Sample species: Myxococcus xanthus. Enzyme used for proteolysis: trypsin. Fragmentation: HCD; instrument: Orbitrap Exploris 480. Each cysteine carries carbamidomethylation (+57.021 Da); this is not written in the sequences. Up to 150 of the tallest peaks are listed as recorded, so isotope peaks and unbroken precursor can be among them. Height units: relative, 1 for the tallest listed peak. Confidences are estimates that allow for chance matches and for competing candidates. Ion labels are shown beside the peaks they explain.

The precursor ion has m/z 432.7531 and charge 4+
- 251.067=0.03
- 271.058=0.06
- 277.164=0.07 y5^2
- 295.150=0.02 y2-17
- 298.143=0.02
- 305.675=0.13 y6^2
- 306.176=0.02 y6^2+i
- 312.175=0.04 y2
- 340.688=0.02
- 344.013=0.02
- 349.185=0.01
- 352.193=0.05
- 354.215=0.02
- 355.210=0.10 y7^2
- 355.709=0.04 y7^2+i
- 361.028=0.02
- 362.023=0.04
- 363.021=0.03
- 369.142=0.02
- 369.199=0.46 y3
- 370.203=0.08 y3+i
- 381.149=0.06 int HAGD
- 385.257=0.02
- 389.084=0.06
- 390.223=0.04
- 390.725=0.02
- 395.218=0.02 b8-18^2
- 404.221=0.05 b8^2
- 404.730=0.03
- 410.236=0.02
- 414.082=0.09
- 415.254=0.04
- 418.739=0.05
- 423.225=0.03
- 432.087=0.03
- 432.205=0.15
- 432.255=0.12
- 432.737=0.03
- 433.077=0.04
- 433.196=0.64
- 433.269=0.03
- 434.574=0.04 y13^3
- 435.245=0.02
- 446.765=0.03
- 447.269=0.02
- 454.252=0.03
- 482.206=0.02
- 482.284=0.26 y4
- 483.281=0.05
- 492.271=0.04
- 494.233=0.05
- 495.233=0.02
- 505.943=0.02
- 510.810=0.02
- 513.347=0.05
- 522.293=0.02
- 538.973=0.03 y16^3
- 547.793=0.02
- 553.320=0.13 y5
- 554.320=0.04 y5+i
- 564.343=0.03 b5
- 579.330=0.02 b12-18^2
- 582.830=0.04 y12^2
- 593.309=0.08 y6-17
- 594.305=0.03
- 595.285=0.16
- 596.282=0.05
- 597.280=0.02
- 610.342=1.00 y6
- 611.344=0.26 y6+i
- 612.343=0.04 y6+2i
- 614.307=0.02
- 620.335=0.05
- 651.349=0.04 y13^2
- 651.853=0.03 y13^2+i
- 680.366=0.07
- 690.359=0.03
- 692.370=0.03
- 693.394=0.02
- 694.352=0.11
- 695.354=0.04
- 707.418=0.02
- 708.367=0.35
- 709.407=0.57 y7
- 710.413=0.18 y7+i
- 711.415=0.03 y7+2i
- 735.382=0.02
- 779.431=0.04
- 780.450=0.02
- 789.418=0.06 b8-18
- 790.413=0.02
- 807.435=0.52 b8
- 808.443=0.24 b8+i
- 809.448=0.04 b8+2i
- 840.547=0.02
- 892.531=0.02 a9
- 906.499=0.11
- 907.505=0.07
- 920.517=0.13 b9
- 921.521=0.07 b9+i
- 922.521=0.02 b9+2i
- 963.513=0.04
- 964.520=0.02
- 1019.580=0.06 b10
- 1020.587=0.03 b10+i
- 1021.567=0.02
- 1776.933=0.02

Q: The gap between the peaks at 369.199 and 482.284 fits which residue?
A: The observed gap, 113.085, agrees with the residue mass of leucine or isoleucine (L/I), 113.084.

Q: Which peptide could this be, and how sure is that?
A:
1) LVTLHAGDIVVGALGHR - 99%

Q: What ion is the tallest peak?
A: The ion y6 accounts for m/z 610.342: the last 6 residues (GALGHR), charge 1+.

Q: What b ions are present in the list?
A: b5, b8, b9 and b10.

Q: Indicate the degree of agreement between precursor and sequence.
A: The error is -0.5 ppm relative to the theoretical m/z of 432.7533.